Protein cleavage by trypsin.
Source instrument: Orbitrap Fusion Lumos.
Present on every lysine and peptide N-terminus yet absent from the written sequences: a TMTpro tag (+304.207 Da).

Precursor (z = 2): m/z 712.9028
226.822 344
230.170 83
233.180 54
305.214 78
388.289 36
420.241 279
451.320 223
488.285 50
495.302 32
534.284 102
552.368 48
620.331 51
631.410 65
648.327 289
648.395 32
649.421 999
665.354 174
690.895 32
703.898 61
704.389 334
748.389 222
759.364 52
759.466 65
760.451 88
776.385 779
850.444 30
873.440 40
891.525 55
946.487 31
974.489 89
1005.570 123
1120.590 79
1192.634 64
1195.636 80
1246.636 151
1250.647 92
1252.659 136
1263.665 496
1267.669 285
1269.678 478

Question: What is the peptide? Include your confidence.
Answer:
- DNNQPTK	confident

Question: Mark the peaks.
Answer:
* 305.214 = intact tag
* 420.241 = b1
* 451.320 = y1
* 534.284 = b2
* 552.368 = y2
* 620.331 = a3
* 631.410 = y3-H2O
* 648.327 = b3
* 649.421 = y3
* 703.898 = precursor-H2O 2+
* 704.389 = precursor-NH3 2+
* 748.389 = a4
* 759.364 = b4-NH3
* 759.466 = y4-H2O
* 760.451 = y4-NH3
* 776.385 = b4
* 873.440 = b5
* 891.525 = y5
* 946.487 = a6
* 974.489 = b6
* 1005.570 = y6

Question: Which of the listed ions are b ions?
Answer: b1, b2, b3, b4, b5 and b6.